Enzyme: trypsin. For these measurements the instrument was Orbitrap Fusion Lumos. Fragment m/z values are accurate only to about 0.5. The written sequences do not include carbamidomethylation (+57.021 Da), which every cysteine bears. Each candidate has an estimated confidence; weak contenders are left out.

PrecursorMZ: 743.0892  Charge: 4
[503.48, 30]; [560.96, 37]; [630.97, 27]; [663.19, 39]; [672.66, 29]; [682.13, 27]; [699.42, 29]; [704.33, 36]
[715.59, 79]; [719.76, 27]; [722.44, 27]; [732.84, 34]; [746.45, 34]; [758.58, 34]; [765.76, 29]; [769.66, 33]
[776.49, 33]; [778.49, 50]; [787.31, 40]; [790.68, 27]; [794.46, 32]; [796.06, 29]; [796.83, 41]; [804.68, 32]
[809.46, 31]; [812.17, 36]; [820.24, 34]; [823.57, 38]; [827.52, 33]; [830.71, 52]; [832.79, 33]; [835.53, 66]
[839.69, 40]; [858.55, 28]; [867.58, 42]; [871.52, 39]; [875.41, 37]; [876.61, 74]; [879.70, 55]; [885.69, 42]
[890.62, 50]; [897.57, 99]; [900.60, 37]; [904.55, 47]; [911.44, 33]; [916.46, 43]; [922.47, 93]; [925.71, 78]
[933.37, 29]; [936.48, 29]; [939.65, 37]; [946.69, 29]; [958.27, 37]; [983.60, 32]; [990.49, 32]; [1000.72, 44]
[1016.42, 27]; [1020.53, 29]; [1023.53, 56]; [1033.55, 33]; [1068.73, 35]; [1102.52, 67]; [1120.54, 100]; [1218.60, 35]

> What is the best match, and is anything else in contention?
- VKKSDCGEWQWSVCVPTSGDCGLGTR 0.99

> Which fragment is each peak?
1120.54  y11
922.47  y9
925.71  b15 2+
876.61  y16 2+
835.53  y8
1023.53  y10
778.49  y7
904.55  b8
1218.60  b10
1033.55  y18 2+
503.48  y5
796.06  b13 2+

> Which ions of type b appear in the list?
b8, b10, b13 and b15.